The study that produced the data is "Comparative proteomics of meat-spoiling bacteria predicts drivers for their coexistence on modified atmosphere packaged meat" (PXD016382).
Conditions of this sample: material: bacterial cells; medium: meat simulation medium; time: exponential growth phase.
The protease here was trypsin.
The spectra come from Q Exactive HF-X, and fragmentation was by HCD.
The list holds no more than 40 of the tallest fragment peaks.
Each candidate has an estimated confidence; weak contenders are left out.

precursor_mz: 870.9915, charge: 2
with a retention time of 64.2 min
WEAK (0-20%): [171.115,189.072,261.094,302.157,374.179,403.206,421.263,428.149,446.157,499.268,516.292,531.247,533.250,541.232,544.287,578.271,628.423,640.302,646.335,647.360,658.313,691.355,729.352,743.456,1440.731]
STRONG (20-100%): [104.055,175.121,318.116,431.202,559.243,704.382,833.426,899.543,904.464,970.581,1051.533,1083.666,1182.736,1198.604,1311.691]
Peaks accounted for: y1 175.121 | b5-H2O 428.149 | b5 446.157 | a6 531.247 | b6-H2O 541.232 | b6 559.243 | y5 628.423 | b7-H2O 640.302 | b7 658.313 | y6 743.456 | y8 899.543 | y9 970.581 | y10 1083.666 | y11 1182.736
ID: GSADDIVIAGVDNLLIR (good, 90%)
Chemical formula: C75H129N21O26; Stretches of unproven order: G1-D5, G10-V11, N13-I16